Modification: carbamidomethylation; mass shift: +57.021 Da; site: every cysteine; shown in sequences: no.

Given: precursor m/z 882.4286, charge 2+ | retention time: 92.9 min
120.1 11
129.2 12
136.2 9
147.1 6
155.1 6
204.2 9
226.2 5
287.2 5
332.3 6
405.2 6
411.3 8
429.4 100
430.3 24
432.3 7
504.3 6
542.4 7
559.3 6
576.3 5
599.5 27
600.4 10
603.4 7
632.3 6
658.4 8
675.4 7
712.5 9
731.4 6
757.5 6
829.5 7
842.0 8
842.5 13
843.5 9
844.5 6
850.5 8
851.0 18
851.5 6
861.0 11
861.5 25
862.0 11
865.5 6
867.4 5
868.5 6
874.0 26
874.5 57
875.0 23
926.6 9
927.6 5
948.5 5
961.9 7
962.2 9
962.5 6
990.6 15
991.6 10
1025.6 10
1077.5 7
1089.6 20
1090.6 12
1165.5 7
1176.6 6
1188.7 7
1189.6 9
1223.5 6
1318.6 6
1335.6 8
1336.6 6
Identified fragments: y1-H2O = 129.2, y1 = 147.1, y2 = 204.2, b2 = 287.2, y4 = 332.3, y5-H2O = 411.3, y5 = 429.4, y5 isotope = 430.3, y6 = 542.4, b4-NH3 = 559.3, b4 = 576.3, y7 = 599.5, y7 isotope = 600.4, b5-NH3 = 658.4, b5 = 675.4, y8 = 712.5, b6-NH3 = 757.5, y9 = 843.5, y10 = 990.6, y10 isotope = 991.6, y11 = 1089.6, y11 isotope = 1090.6, b9 = 1165.5, y12 = 1188.7, b11-NH3 = 1318.6, b11 = 1335.6, b11 isotope = 1336.6
Peptide call: [Carbamyl]-KDCEVVM[Oxidation]MIGLPGAGK (prob. 0.50) / K[Carbamyl]DCEVVM[Oxidation]MIGLPGAGK (prob. 0.30)
Too few site-determining ions to place the modification firmly.

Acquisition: Sampled organism(s): Homo sapiens. The protein sample was treated with trypsin for digestion. Fragmentation: HCD; instrument: Orbitrap Fusion Lumos. MS2 resolution: low (0.5 m/z tolerance).